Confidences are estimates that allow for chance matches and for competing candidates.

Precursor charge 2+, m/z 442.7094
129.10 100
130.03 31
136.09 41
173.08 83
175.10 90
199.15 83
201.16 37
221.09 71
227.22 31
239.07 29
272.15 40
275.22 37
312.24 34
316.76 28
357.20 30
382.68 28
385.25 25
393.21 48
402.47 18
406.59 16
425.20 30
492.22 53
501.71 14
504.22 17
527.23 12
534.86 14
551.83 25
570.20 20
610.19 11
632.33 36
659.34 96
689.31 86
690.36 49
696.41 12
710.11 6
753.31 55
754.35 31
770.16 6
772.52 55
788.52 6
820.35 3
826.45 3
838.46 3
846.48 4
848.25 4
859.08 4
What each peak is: y1 175.10 | y3 393.21 | y4 or b5 492.22 | y6 696.41 | y7 753.31 | y7 iso1 754.35
Proposed sequence: MGGM(+15.99)VAFR, probability 85%; else other, probability 15%
Monoisotopic mass: 883.4044 Da
Precursor error: -0.2 ppm
Intensity explained: 19%
Backbone bonds with an ion: 4 of 7
Residues the ladder does not order: G3-V5, A6-F7

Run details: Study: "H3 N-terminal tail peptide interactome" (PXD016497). Organism(s): Xenopus laevis. The sample: material: egg extract; extract: biotinylated H3.3 N-terminal tail peptide pull-down, streptavidin beads. Digest: trypsin. These are HCD spectra acquired on Orbitrap Fusion. Expect fragment mass errors of up to 0.5 m/z.